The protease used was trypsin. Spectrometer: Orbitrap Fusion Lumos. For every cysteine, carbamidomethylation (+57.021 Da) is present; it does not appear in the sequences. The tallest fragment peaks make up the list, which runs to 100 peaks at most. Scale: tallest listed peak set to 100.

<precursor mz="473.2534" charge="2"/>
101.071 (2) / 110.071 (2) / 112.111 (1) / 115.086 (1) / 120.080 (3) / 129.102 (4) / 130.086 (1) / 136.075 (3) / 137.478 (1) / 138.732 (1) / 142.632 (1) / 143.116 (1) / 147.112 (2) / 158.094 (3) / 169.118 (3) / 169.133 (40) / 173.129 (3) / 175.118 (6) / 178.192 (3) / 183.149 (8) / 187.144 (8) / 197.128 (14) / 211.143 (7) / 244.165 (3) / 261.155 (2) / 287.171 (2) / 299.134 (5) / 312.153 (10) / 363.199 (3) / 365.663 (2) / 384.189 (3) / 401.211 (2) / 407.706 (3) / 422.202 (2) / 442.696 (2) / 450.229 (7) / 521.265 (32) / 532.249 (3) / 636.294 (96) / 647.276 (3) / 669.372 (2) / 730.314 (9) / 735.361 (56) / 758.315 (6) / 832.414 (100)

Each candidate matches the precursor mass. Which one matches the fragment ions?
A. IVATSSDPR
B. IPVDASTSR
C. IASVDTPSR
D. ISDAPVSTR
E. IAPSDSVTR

Selected: B, IPVDASTSR. Ion types: b and y; matched: 2 for A, 8 for B, 2 for C, 3 for D and 2 for E.

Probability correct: 99%
Assigned peaks:
175.118  y1
363.199  y3
450.229  y4
521.265  y5
636.294  y6
735.361  y7
832.414  y8
211.143  b2
158.094  y1-NH3
407.706  y8-H2O++
183.149  a2
169.133  PV-CO internal
197.128  PV internal
312.153  PVD internal